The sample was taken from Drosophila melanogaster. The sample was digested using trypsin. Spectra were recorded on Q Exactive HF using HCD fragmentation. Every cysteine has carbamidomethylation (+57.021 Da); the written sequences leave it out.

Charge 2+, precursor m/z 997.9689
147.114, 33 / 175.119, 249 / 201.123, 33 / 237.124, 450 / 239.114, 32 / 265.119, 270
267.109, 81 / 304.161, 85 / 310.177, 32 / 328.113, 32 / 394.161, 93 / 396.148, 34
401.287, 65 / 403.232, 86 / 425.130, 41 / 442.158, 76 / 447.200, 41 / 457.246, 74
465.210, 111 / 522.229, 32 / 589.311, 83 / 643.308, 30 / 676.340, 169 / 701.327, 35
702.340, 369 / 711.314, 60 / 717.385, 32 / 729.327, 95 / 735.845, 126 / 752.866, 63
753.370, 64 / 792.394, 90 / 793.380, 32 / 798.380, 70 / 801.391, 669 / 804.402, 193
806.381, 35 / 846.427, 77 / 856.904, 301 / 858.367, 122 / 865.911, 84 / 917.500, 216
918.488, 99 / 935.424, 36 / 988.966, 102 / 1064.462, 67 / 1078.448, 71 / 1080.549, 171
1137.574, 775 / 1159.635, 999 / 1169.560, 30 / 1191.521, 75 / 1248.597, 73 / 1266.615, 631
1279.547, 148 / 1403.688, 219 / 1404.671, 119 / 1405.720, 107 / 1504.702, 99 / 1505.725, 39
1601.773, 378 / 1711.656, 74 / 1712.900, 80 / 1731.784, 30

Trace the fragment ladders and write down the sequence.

The 2+ precursor at m/z 997.9689 corresponds to a neutral mass of 1993.923 Da.

y ions: C-terminus first, starting mass water plus a proton (19.018):
y1 175.119: +156.101 = R
y2 304.161: +129.042 = E
y3 403.232: +99.071 = V
y4 589.311: +186.079 = W
y5 676.340: +87.029 = S
y6 804.402: +128.062 = Q
y8 1080.549: +276.147 = a gap that may be L/I + Y (this step gives no order)
y9 1137.574: +57.025 = G
y10 1266.615: +129.041 = E
y11 1403.688: +137.073 = H
y13 1601.773: +198.085 = a gap that may be P + T (this step gives no order)
Last y ion to MH+: 393.16 = an unassigned stretch

b fragments, read from the N-terminus, starting with one proton (1.007):
b2 265.119: +264.112 = a gap that may be T + Y (this step gives no order)
b3 394.161: +129.042 = E
b(n) 729.327: +335.166 = an unassigned stretch
b(n) 858.367: +129.040 = E
b(n) 1078.448: +220.081 = a gap that may be G + Y (this step gives no order)
b(n) 1191.521: +113.073 = L/I

Joining the ladders at b 1078.448 and y 1080.549: 163.06 = Y

These steps get as far as [gap 264.112]E[gap 198.085]HEGYLQSWVER, leaving the gaps open. Any L could be I.

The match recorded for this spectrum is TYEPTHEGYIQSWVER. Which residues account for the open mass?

TY accounts for the 264.112 gap (calc. 264.111).
PT accounts for the 198.085 gap (calc. 198.100).
Whole peptide: calculated 1993.917 Da, measured 1993.923.

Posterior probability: 0.99
Matched peaks: 175.119 [y1], 304.161 [y2], 403.232 [y3], 589.311 [y4], 676.340 [y5], 804.402 [y6], 1080.549 [y8], 1137.574 [y9], 1266.615 [y10], 1403.688 [y11], 702.340 [y11^2], 752.866 [y12^2], 1601.773 [y13], 801.391 [y13^2], 865.911 [y14^2], 265.119 [b2], 394.161 [b3], 729.327 [b6], 858.367 [b7], 1078.448 [b9], 1191.521 [b10], 1248.597 [y10-H2O], 792.394 [y13-H2O^2], 856.904 [y14-H2O^2], 711.314 [b6-H2O], 237.124 [a2], 701.327 [a6], 988.966 [p-H2O^2], 239.114 [internal TH], 267.109 [internal HE], 465.210 [internal EPTH], 522.229 [internal PTHEG], 753.370 [y12^2 iso1]